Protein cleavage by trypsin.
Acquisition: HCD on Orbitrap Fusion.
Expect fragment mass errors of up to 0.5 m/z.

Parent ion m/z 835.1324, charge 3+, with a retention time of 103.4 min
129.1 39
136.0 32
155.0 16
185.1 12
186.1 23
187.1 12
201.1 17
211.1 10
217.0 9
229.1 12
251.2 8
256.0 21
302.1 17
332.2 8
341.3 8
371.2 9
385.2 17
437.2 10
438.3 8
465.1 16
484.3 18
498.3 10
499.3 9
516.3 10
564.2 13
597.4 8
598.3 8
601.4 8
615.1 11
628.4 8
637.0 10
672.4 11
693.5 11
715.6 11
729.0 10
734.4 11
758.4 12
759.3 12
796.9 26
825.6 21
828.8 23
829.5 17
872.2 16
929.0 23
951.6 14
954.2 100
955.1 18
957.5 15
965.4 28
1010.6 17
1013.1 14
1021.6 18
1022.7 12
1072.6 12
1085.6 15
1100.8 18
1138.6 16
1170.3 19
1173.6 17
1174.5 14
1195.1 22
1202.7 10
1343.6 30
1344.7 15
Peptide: VGVLDIPGFYVGLTDDVKVQLQK
Certainty: 0.99
Also possible: nothing close
Modified residues: none
Molecular formula: C116H187N27O34
Monoisotopic mass: 2502.3734 Da
Share of listed intensity explained: 39%
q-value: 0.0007
Precursor neutral mass: 2502.375 Da
Annotated peaks: y17^2 954.2; a2 or y1-H2O 129.1; immonium Y 136.0; y12 1343.6; b3 256.0; b22-H2O^2 1170.3; b5 484.3; y10 1173.6; y18^2 1010.6; y12+i 1344.7; y8 957.5; y10+i 1174.5; y9 1072.6; y5 615.1; y12^2 672.4; y4-H2O 498.3; y4 516.3; y22^2 1202.7; y3-NH3 371.2